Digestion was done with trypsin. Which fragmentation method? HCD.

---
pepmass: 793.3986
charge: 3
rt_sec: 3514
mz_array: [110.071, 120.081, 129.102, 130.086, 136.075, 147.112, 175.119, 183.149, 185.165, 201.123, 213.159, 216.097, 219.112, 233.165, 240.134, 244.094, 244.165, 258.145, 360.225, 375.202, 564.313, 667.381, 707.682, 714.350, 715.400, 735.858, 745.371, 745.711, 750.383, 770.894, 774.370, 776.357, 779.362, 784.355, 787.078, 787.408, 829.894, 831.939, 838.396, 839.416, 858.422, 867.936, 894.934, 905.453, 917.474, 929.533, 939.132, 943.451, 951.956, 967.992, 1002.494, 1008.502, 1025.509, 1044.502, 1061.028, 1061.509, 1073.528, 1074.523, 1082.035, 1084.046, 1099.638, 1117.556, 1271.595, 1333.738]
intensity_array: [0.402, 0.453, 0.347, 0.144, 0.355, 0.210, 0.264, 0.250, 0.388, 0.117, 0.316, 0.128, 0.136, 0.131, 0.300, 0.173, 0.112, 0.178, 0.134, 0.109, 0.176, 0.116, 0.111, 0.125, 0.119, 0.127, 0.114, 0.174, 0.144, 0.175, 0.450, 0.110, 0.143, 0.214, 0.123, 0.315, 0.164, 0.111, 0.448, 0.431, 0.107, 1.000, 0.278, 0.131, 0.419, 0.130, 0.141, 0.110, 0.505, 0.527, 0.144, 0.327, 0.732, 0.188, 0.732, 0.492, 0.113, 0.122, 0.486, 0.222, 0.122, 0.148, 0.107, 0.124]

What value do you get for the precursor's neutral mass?
The calculation (m/z − 1.00728) × 3 returns 2377.174 Da.

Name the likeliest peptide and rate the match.
GSLADTVGHLRPGDEVLEWNGR (prob. 99%)

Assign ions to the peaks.
175.119	y1
1002.494	y8
1271.595	y11
714.350	y12²⁺
770.894	y13²⁺
839.416	y14²⁺
867.936	y15²⁺
917.474	y16²⁺
967.992	y17²⁺
1025.509	y18²⁺
1061.028	y19²⁺
707.682	y19³⁺
1117.556	y20²⁺
258.145	b3
838.396	b9
240.134	b3-H2O
1008.502	b19-NH3²⁺
787.408	precursor-H2O³⁺
185.165	int VL-CO
201.123	int SL
213.159	int VL
110.071	Imm-H